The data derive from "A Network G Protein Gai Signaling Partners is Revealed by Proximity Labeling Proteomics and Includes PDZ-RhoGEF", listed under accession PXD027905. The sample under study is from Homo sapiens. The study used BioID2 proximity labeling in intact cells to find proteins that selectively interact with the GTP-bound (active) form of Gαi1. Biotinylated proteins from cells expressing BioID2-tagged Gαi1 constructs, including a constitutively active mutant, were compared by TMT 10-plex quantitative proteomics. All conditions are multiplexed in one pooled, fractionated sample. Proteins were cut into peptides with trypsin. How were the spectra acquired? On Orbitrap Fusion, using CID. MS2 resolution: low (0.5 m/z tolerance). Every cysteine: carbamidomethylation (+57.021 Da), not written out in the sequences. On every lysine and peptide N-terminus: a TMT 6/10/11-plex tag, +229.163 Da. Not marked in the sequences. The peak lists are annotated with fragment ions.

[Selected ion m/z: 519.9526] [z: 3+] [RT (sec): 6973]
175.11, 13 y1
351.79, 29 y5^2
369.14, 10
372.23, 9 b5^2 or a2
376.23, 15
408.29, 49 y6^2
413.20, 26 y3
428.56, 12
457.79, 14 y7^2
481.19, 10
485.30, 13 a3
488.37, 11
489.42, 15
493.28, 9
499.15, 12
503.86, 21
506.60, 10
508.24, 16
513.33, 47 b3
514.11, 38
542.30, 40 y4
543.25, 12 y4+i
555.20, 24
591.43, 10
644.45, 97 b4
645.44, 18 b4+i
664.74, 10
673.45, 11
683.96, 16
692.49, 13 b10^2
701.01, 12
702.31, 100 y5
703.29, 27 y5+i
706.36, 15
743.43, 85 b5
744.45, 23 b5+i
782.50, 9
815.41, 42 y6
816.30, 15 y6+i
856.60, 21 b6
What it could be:
1. VALMVLCETHR: very strong, 99%
Modifications: only the fixed ones
Molecular formula: C64[13C]4H117N18[15N]O18S2
Theoretical neutral mass: 1556.8370 Da
Precursor mass error: -0.7 ppm
Explained intensity: 71%
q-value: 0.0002
Taxon: Homo sapiens